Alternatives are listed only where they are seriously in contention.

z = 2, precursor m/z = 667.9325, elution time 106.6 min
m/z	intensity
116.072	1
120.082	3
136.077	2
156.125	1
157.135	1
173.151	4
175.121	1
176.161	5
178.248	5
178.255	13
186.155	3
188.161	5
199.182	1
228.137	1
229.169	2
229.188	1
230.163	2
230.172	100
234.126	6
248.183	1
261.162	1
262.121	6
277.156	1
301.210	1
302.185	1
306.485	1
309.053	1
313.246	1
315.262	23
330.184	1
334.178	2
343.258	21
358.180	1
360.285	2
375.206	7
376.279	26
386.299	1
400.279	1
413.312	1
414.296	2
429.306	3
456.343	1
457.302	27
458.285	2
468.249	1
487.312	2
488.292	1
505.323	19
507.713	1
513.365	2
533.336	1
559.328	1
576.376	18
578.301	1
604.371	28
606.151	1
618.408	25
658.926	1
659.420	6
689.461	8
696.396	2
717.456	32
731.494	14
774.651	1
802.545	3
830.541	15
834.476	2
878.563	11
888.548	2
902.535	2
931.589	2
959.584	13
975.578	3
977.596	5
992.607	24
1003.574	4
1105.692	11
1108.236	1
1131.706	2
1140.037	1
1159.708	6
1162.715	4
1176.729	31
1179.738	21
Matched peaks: intact tag 230.17 | b4 717.46 | b3 604.37 | b2 457.30 | y1 376.28 | y3 618.41 | y6 992.61 | a1 315.26 | b1 343.26 | y2 505.32 | a3 576.38 | b5 830.54 | y4 731.49 | b6 959.58 | y5 878.56 | a4 689.46 | internal NFL 375.21 | internal NF-CO 234.13 | internal NF 262.12 | p-NH3++ 659.42 | a5 802.55 | y6-NH3 975.58 | a2 429.31 | imm. F 120.08 | y2-H2O 487.31 | a6 931.59 | p-H2O++ 658.93 | internal FL 261.16 | y2-NH3 488.29
Proposed sequence: [TMT6plex]-INFLLEK[TMT6plex]
ID confidence: confident
Mods: a TMT 6/10/11-plex tag on the N-terminus and a TMT 6/10/11-plex tag on K7 | Formula: C58[13C]8H109N11[15N]2O15 | Precursor mass error: +9.7 ppm | Share of listed intensity explained: 72% | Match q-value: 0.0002 | Protein match: MAE-28990/MAE-18760-like HEPN domain-containing protein (Dhaf_0644, B8FVS3) | Taxon: Desulfitobacterium hafniense | Residues the ladder does not order: none

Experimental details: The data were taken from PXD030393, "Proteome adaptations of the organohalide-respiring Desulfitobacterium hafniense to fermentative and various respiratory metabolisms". Material from Desulfitobacterium hafniense DCB-2 was analysed. The sample: strain: DCB-2; material: cells; extract: OFF-Gel peptide fraction; fraction: 07. Cleaved with trypsin. MS2 spectra: HCD, acquired on Orbitrap Fusion Lumos.